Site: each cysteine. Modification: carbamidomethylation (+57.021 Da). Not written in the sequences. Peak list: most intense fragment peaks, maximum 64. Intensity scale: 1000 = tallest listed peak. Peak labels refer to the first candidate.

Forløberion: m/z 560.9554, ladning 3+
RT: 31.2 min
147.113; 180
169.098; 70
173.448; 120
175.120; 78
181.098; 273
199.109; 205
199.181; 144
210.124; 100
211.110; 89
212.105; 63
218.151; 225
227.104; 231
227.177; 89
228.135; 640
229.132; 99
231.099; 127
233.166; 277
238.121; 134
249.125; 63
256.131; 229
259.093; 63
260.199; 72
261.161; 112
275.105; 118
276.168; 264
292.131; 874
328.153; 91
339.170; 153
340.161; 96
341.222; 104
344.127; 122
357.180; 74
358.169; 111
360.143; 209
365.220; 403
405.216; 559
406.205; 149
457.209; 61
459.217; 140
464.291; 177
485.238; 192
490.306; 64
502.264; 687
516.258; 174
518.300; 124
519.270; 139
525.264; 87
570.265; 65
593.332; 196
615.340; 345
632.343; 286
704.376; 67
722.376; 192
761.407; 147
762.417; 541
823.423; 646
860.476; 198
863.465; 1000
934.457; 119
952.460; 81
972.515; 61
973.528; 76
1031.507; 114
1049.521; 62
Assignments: y1 = 147.113, y2 = 218.151, b2-NH3 = 275.105, b2 = 292.131, int. PET = 328.153, int. LIN = 341.222, int. ETE = 360.143, y3 = 365.220, b3 = 405.216, y4 = 464.291, a4 = 490.306, y9-H2O++ = 516.258, b4 = 518.300, y9++ = 525.264, y5 = 593.332, b5 = 632.343, y6 = 722.376, y7 = 823.423, y8-H2O = 934.457, y8 = 952.460, y9-H2O = 1031.507, y9 = 1049.521
Best candidate: YQLINPETEEVFAK (firm)
Mods: none; Precursor error: +2.2 ppm; Bonds covered: 12 of 13; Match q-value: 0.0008; Observed mass: 1679.844 Da; Residues whose order the peaks leave open: Y1-Q2

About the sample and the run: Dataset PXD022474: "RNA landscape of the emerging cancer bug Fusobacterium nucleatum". The sample derives from Fusobacterium nucleatum subsp. nucleatum ATCC 23726. The sample: strain: ATCC 23726. The protease here was trypsin. Fragmentation by HCD; spectra measured on Orbitrap Fusion.